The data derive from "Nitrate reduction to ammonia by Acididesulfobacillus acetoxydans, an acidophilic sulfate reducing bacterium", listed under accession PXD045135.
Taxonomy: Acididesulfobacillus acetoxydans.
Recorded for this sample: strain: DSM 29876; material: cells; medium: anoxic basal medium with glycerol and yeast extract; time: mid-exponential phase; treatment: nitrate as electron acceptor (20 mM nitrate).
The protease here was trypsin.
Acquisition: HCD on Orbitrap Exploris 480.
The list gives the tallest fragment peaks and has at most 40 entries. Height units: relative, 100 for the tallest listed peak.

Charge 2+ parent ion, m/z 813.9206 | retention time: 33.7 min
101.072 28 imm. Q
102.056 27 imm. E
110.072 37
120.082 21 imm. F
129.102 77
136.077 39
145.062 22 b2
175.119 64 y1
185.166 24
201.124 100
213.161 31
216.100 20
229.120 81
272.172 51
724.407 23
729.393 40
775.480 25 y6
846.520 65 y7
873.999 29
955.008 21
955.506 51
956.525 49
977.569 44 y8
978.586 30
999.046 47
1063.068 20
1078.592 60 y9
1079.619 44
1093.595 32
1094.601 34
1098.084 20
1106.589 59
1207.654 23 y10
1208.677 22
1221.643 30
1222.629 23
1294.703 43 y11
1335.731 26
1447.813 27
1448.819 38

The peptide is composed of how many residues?
15 residues.

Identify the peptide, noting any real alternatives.
* SGSTSETMAQFLIVR (confidence 0.99)

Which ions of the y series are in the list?
y1, y6, y7, y8, y9, y10 and y11.

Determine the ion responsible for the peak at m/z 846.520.
That's y7 at m/z 846.520, in other words the last 7 residues (AQFLIVR), charge 1+.

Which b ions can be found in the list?
b2.